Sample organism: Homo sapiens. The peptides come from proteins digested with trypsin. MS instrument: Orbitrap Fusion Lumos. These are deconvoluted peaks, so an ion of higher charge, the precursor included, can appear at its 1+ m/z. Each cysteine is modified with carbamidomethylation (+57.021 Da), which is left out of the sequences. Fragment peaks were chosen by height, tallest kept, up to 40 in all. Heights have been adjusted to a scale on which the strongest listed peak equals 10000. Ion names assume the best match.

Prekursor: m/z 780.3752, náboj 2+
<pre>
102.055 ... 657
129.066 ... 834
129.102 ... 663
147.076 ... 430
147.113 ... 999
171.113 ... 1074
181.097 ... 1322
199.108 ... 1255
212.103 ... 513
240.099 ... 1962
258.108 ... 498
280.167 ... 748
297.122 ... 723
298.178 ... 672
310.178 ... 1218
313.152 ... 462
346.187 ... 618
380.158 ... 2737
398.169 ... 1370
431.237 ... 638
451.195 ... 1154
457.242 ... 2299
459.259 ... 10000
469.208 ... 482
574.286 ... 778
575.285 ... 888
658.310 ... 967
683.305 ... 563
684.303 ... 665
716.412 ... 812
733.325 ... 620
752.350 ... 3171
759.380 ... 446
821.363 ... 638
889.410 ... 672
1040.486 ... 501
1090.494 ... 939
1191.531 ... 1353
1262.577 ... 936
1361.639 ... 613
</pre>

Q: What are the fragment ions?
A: imm(E) 102.055 | y1-H2O 129.102 | y1 147.113 | a2 171.113 | b2-H2O 181.097 | b2 199.108 | b3-H2O 280.167 | b3 298.178 | y2 310.178 | y6 752.350 | y7 889.410 | y9 1090.494 | y10 1191.531 | y11 1262.577 | y12 1361.639

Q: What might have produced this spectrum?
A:
#1 PTVATSNHPETDYK, probability 0.90

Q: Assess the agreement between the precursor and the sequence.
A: Referenced to the computed m/z of 780.3705, the error is +6.1 ppm.

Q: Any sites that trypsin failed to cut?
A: There are none.